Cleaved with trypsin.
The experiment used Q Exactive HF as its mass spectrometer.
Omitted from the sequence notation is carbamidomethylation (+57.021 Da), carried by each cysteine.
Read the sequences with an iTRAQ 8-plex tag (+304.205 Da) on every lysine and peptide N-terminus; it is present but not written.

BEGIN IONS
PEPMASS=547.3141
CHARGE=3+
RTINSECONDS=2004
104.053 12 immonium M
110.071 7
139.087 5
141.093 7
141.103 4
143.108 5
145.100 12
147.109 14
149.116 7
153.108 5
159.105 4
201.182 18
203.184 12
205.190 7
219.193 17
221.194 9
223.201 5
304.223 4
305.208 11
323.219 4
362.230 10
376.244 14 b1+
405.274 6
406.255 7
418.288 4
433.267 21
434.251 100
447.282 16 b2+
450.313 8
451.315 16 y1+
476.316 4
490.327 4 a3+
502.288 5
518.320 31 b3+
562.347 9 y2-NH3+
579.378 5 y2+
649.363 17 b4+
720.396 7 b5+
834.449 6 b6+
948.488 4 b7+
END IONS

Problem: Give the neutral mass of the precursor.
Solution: First m/z − 1.00728, then × 3: 1638.920 Da.

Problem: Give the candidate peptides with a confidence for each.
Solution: AAAMANNLQK - 99%

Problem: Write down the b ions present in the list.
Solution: b1, b2, b3, b4, b5, b6 and b7.

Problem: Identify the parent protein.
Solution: RNA-binding protein 39 (A0A8C2Y344), residues 221 to 230; number of other genes with the same peptide: 3.